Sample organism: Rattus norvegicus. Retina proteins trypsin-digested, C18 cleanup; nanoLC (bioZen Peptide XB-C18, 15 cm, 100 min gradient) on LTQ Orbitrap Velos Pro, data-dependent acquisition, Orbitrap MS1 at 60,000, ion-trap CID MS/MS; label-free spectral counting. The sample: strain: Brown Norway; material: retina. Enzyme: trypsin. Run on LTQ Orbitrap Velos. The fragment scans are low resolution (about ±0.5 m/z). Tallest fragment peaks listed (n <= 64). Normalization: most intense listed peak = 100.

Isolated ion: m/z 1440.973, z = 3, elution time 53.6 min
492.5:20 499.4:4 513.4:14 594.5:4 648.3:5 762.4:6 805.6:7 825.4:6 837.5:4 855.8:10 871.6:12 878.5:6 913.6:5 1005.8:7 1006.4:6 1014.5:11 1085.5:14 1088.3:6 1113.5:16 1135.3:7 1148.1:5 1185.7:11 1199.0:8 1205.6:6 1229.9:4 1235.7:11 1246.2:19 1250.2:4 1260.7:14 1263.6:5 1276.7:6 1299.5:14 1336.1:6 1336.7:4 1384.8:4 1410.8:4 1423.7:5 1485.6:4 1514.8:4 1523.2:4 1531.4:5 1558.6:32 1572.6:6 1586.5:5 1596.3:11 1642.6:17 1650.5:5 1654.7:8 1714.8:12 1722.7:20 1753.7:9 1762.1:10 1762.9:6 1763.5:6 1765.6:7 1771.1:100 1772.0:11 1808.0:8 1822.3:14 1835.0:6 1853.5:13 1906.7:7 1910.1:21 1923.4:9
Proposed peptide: GELSDDYPSLQAMGWDGTEVGSFHVQSGAWVC[+57.0215]SQFPGYR [0.90]
Mods: carbamidomethylation on C32
Formula: C191H270N50O62S2
Monoisotopic mass: 4319.8953 Da
Explained intensity: 53%
Bonds covered: 17 of 38
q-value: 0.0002
From protein: Beta-crystallin A4 (Cryba4, P56374)
Position in protein: 120-158
Species: Rattus norvegicus
Precursor neutral mass: 4319.897 Da
Stretches of unproven order: G1-D5, S9-Q11, M13-W15, T18-E19, G21-H24, Q26-A29, C32-F35, P36-R39
Ion assignments:
mz,ion
492.5,y4
1014.5,y8
1113.5,y9
1299.5,y10
1642.6,y14
871.6,y15 2+
1085.5,y19 2+
1135.3,y20 2+
1250.2,y22 2+
1336.1,y24 2+
1523.2,y27 2+
1558.6,y28 2+
1722.7,y31 2+
1771.1,y32 2+
1235.7,y33 3+
1910.1,y34 2+
1205.6,b11
1276.7,b12
1650.5,b15
1765.6,b16
1654.7,b31 2+
1762.1,y32-H2O 2+